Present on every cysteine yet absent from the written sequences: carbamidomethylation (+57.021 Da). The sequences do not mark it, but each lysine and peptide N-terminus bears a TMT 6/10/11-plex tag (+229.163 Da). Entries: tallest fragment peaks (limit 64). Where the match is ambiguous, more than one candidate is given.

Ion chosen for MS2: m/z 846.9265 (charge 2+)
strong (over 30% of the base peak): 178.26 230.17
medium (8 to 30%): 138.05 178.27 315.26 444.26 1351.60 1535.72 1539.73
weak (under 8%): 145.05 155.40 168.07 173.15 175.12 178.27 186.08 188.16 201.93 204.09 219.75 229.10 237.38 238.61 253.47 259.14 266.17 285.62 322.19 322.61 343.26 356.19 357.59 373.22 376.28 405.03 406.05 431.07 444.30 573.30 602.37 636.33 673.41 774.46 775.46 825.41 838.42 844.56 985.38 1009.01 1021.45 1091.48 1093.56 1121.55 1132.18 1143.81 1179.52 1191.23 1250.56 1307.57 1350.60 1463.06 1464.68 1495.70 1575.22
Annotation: y1 175.12, cleaved tag 230.17, y2-NH3 259.14, a1 315.26, b1 343.26, y3-NH3 356.19, y3 373.22, y4 444.26, b2 444.30, y5 573.30, b4 602.37, b5 673.41, b6 774.46, prec-NH3^2 838.42, y10 1091.48, y13 1350.60
Assignment: ITASATCGEEAPTR
Confidence: 0.99
Calculated mass: 1691.8351 Da; Precursor error: +2.0 ppm; Share of listed intensity explained: 29%; Cleavages seen: 9 of 13; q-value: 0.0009; Measured neutral mass: 1691.838 Da; Order not fixed by the main ion series: A3-S4, C7-E9, P12-T13

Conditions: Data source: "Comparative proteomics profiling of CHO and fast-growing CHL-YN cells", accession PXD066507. This sample is of Cricetulus griseus origin. Recorded for this sample: tmt channels: CHO-K1-IgG cells, CHL-YN-IgG cells, lung tissue (triplicates); fraction: 23. The proteins had been digested by trypsin. The fragmentation method was HCD, and the measurements were made on Orbitrap Fusion Lumos.